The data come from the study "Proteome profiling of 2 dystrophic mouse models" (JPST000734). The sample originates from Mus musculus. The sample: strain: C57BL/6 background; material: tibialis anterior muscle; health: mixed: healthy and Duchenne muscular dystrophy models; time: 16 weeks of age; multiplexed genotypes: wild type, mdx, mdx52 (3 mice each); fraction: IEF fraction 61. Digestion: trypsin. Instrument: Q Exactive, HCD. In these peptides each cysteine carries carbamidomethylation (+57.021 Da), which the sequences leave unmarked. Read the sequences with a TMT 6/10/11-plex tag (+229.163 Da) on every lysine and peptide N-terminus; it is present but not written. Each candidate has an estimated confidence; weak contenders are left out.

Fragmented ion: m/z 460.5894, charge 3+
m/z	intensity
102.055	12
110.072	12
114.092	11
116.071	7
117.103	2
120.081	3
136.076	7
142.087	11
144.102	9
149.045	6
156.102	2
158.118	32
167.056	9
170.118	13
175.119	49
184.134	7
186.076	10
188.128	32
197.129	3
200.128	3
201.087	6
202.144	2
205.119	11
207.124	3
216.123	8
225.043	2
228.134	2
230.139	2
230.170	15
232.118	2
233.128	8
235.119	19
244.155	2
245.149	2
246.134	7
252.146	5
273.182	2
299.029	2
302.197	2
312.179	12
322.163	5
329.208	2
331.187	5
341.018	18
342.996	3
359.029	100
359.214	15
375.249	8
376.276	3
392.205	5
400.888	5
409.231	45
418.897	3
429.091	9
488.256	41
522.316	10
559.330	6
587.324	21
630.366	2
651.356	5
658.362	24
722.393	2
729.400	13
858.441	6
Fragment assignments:
y1+	175.119
y2+	312.179
y3+	409.231
y3++	205.119
y4+	522.316
y5+	651.356
y6+	722.393
b1+	359.214
b2+	488.256
b3+	587.324
b4+	658.362
b5+	729.400
b6+	858.441
y3-NH3+	392.205
a3+	559.330
a4+	630.366
Imm-E	102.055
Imm-H	110.072
whole tag	230.170
Putative peptide: EEVAAEIPHR [very high]
Mods: only the fixed ones; Chemical formula: C57[13C]4H99N16[15N]O19; Monoisotopic mass: 1378.7408 Da; Matched intensity: 43%; Cleavages seen: 9 of 9; Source protein: Exostosin-like 3 (Extl3, Q9WVL6); Organism: Mus musculus; Measured neutral mass: 1378.746 Da